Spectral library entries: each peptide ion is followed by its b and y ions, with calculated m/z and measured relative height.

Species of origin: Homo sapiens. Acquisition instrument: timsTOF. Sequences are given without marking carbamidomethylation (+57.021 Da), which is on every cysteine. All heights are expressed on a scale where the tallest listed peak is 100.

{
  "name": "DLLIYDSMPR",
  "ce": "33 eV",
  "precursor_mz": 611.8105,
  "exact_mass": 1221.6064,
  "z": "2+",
  "msms": {"229.12": [11, "b2"],"272.17": [27, "y2"],"342.20": [22, "b3"],"403.21": [11, "y3"],"490.24": [19, "y4"],"605.27": [8, "y5"],"768.33": [100, "y6"],"881.42": [52, "y7"],"951.45": [14, "b8"],"994.50": [23, "y8"]}
}

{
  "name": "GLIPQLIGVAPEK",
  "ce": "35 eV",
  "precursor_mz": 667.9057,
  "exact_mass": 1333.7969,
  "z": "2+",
  "msms": {"284.20": [68, "b3"],"373.21": [99, "y3"],"444.25": [67, "y4"],"509.31": [48, "b5"],"543.31": [21, "y5"],"600.34": [33, "y6"],"622.39": [18, "b6"],"713.42": [100, "y7"],"735.48": [19, "b7"],"826.50": [39, "y8"],"954.56": [64, "y9"],"1051.61": [84, "y10"],"1164.70": [47, "y11"]}
}

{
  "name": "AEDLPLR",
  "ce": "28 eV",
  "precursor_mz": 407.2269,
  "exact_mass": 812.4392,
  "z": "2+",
  "msms": {"288.20": [30, "y2"],"316.11": [28, "b3"],"385.26": [100, "y3"],"498.34": [66, "y4"],"526.25": [36, "b5"],"613.37": [65, "y5"],"742.41": [23, "y6"]}
}

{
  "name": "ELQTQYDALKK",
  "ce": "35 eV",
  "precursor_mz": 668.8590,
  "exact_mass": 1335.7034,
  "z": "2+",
  "msms": {"243.13": [84, "b2"],"275.21": [100, "y2"],"371.19": [32, "b3"],"459.33": [51, "y4"],"472.24": [63, "b4"],"574.36": [92, "y5"],"600.30": [36, "b5"],"737.42": [88, "y6"],"865.48": [67, "y7"],"966.53": [51, "y8"],"1094.58": [61, "y9"]}
}

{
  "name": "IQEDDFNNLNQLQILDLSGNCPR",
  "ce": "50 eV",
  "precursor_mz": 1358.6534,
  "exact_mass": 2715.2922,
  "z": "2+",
  "msms": {"432.20": [58, "y3"],"603.27": [100, "y5"],"690.30": [60, "y6"],"803.38": [67, "y7"],"862.36": [46, "b7"],"918.41": [51, "y8"],"1031.49": [40, "y9"],"1089.48": [42, "b9"],"1331.59": [39, "b11"],"1444.67": [65, "b12"],"1572.73": [30, "b13"]}
}

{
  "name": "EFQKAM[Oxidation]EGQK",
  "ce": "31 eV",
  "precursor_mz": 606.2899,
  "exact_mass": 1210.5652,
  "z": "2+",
  "msms": {"277.12": [36, "b2"],"332.19": [48, "y3"],"405.18": [62, "b3"],"608.27": [100, "y5"],"807.40": [41, "y7"],"880.39": [68, "b7"],"935.46": [22, "y8"],"937.41": [26, "b8"],"1065.47": [38, "b9"]}
}

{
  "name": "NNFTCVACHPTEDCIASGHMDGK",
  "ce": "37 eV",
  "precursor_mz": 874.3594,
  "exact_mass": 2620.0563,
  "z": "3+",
  "msms": {"376.16": [67, "b3"],"450.20": [100, "y4"],"477.21": [30, "b4"],"587.26": [61, "y5"],"644.28": [80, "y6"],"736.31": [48, "b6"],"759.32": [89, "y14^2+"],"802.35": [43, "y8"],"907.87": [75, "y16^2+"],"943.38": [71, "y17^2+"],"1075.47": [96, "y10"],"1104.43": [48, "b9"],"1123.46": [85, "y20^2+"],"1196.99": [59, "y21^2+"]}
}

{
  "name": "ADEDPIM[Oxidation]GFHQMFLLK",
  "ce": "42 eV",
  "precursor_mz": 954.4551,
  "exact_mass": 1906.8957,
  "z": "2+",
  "msms": {"316.11": [61, "b3"],"373.28": [42, "y3"],"431.14": [57, "b4"],"520.35": [100, "y4"],"528.19": [99, "b5"],"651.39": [84, "y5"],"779.45": [84, "y6"],"788.31": [59, "b7"],"1063.58": [27, "y8"],"1120.60": [30, "y9"],"1267.63": [59, "y10"],"1380.72": [32, "y11"],"1388.56": [38, "b12"],"1535.63": [26, "b13"]}
}

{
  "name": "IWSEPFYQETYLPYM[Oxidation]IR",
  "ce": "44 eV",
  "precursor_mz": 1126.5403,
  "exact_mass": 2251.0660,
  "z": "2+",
  "msms": {"288.20": [30, "y2"],"300.17": [44, "b2"],"387.20": [75, "b3"],"435.24": [24, "y3"],"516.25": [47, "b4"],"598.30": [29, "y4"],"695.35": [100, "y5"],"760.37": [25, "b6"],"808.44": [27, "y6"],"923.43": [34, "b7"],"971.50": [31, "y7"],"1051.49": [33, "b8"],"1072.55": [28, "y8"],"1180.53": [22, "b9"],"1201.59": [22, "y9"],"1329.65": [50, "y10"],"1444.64": [23, "b11"],"1492.71": [23, "y11"],"1557.73": [29, "b12"]}
}

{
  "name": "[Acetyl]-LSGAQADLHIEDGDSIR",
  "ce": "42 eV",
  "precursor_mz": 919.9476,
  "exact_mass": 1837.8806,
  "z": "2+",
  "msms": {"371.19": [36, "b4"],"375.24": [36, "y3"],"499.25": [100, "b5"],"547.28": [59, "y5"],"662.31": [34, "y6"],"685.32": [41, "b7"],"791.35": [27, "y7"],"904.44": [57, "y8"],"935.46": [60, "b9"],"1041.50": [58, "y9"],"1048.54": [31, "b10"],"1269.61": [60, "y11"],"1292.61": [25, "b12"],"1468.70": [30, "y13"]}
}

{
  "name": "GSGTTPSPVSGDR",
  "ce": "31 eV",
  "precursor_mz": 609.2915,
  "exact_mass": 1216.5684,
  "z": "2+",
  "msms": {"303.13": [20, "b4"],"404.18": [24, "b5"],"588.26": [21, "b7"],"630.32": [21, "y6"],"717.35": [49, "y7"],"784.38": [22, "b9"],"814.41": [100, "y8"],"871.42": [27, "b10"],"915.45": [36, "y9"],"1073.52": [33, "y11"]}
}

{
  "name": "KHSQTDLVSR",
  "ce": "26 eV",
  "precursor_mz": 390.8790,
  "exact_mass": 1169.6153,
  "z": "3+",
  "msms": {"262.15": [100, "y2"],"349.17": [56, "b6^2+"],"361.22": [85, "y3"],"474.30": [96, "y4"],"582.30": [35, "b5"],"589.33": [50, "y5"],"690.38": [44, "y6"],"697.33": [53, "b6"],"810.41": [15, "b7"],"818.44": [46, "y7"]}
}

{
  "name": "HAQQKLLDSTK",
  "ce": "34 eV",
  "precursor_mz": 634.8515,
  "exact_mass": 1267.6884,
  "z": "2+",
  "msms": {"209.10": [100, "b2"],"563.30": [56, "y5"],"932.54": [57, "y8"],"1021.54": [31, "b9"],"1060.60": [52, "y9"],"1131.64": [52, "y10"]}
}

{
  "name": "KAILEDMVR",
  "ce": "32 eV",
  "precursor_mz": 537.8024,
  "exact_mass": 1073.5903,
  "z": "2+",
  "msms": {"313.22": [23, "b3"],"405.23": [52, "y3"],"426.31": [54, "b4"],"520.25": [18, "y4"],"555.35": [27, "b5"],"649.30": [46, "y5"],"670.38": [56, "b6"],"762.38": [75, "y6"],"801.42": [17, "b7"],"875.47": [63, "y7"],"900.49": [25, "b8"],"946.50": [100, "y8"]}
}